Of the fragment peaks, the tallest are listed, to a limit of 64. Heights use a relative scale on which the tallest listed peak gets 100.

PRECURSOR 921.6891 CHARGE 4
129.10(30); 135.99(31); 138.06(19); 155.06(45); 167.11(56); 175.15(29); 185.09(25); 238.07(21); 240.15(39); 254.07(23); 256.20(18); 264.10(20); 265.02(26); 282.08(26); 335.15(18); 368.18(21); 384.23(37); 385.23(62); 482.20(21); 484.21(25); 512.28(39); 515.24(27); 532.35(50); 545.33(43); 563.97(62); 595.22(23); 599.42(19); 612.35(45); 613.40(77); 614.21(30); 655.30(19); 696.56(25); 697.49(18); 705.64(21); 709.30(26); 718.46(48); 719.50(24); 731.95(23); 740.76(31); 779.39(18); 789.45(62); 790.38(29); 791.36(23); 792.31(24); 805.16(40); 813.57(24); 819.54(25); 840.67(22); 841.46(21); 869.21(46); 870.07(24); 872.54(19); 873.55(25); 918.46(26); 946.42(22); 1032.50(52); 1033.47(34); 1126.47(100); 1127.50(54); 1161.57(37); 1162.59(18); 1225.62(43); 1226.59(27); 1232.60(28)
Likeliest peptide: RPETKPGSTGDVPSAQQPGIPS[Phospho]PSAENEAGEFPLR
Estimated confidence: leaning
Close rivals: RPETKPGSTGDVPSAQQPGIPSPS[Phospho]AENEAGEFPLR (doubtful)
Protein match: Raftlin (Rftn1, Q6A0D4) | Location: 220-254 | Protein's organism: Mus musculus
Matched peaks under the best match: b11 (1126.47) | b12(2+) (613.40) | y3 (385.23) | y7 (789.45) | b11(2+) (563.97) | b11 iso1 (1127.50) | y9 (1032.50) | y4 (532.35) | y6 (718.46) | b17(2+) (869.21) | b5 (612.35) | b12 (1225.62) | b16(2+) (805.16) | y10 (1161.57) | y9 iso1 (1033.47) | b15(2+) (740.76) | a1 (129.10) | y7 iso1 (790.38) | y1 (175.15) | y11 (1232.60) | b6 or y13(2+) (709.30) | y8 (918.46) | b4 (484.21) | y6 iso1 (719.50) | b2 (254.07) | b19(2+) (946.42) | b14(2+) (705.64) | y10 iso1 (1162.59)

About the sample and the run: The origin of the sample is Mus musculus. Analysis was carried out on Orbitrap Fusion Lumos. Fragment m/z values are accurate only to about 0.5.